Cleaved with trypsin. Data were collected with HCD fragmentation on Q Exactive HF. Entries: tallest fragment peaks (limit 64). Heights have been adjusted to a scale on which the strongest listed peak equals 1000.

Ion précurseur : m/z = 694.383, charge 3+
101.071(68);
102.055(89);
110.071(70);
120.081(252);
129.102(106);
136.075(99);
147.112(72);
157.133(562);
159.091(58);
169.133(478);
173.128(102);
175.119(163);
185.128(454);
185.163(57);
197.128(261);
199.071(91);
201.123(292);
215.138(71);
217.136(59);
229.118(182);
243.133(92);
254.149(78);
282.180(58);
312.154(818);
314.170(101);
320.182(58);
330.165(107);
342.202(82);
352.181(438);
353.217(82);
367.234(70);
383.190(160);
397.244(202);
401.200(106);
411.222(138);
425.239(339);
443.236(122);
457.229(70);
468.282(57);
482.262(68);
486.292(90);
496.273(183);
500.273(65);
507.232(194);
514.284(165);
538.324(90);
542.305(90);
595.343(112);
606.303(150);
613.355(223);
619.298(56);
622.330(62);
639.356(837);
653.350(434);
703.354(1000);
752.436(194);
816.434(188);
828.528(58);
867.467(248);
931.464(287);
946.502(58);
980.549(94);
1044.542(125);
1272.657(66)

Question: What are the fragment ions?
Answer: 175.119 y1 | 507.232 y4 | 606.303 y5 | 703.354 y6 | 352.181 y6 2+ | 816.434 y7 | 931.464 y8 | 1044.542 y9 | 1272.657 y11 | 185.128 b2 | 314.170 b3 | 401.200 b4 | 514.284 b5 | 613.355 b6 | 443.236 y4-CH4SO | 542.305 y5-CH4SO | 639.356 y6-CH4SO | 320.182 y6-CH4SO 2+ | 752.436 y7-CH4SO | 867.467 y8-CH4SO | 457.229 y8-H2O 2+ | 980.549 y9-CH4SO | 383.190 b4-H2O | 496.273 b5-H2O | 595.343 b6-H2O | 157.133 a2 | 486.292 a5 | 254.149 int. PVG | 312.154 int. PVD | 330.165 int. LES | 342.202 int. DII | 367.234 int. LPVG | 397.244 int. SLVP | 411.222 int. VPVD | 425.239 int. PVDI | 538.324 int. PVDII | 653.350 int. PVDIID | 101.071 Imm-Q | 102.055 Imm-E

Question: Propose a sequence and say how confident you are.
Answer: ALESLVPVDIIDLPVGM(+15.99)QR, 99%

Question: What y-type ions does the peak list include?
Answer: y1, y4, y5, y6, y7, y8, y9 and y11.